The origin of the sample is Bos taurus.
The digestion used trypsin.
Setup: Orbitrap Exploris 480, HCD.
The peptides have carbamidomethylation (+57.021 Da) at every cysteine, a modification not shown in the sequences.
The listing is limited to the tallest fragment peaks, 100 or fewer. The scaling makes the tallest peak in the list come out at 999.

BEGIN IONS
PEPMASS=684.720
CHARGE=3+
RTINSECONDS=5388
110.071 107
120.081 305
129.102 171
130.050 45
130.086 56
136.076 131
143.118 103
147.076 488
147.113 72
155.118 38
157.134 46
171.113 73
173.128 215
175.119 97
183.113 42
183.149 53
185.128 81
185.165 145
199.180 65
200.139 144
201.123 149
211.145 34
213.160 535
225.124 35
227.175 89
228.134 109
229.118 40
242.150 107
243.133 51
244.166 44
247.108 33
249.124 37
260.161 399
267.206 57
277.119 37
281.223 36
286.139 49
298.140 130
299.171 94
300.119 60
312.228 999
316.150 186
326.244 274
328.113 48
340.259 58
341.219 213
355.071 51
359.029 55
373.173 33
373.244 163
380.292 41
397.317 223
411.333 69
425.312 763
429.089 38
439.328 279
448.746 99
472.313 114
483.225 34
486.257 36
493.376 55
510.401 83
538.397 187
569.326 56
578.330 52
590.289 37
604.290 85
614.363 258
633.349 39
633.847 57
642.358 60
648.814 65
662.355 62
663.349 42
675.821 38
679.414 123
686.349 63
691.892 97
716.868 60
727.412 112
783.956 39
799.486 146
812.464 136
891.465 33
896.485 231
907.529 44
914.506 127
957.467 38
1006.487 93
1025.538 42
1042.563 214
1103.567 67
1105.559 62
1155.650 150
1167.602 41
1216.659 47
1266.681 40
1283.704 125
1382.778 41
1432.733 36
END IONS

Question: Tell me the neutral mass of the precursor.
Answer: Mass (neutral) 2051.138 Da, computed as (m/z − 1.00728) × 3.

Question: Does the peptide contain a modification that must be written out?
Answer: No, none to report.

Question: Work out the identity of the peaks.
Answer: 173.128 a2; 175.119 y1; 183.113 b2-H2O; 201.123 b2; 242.150 int(GLA); 286.139 int(DLG); 298.140 b3-H2O; 299.171 y5-NH3(2+); 316.150 b3; 341.219 int(VQI); 373.173 int(SDLG); 486.257 b5; 569.326 y10-H2O(2+); 578.330 y10(2+); 614.363 y5; 633.349 y11-H2O(2+); 633.847 y11-NH3(2+); 642.358 y11(2+); 691.892 y12(2+); 727.412 y13(2+); 783.956 y14(2+); 799.486 y7; 812.464 y15(2+); 914.506 y8; 1025.538 y9-NH3; 1042.563 y9; 1155.650 y10; 1266.681 y11-NH3; 1283.704 y11; 1382.778 y12

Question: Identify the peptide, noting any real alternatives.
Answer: LSDLGLAVQIQDGKPITQR [0.99]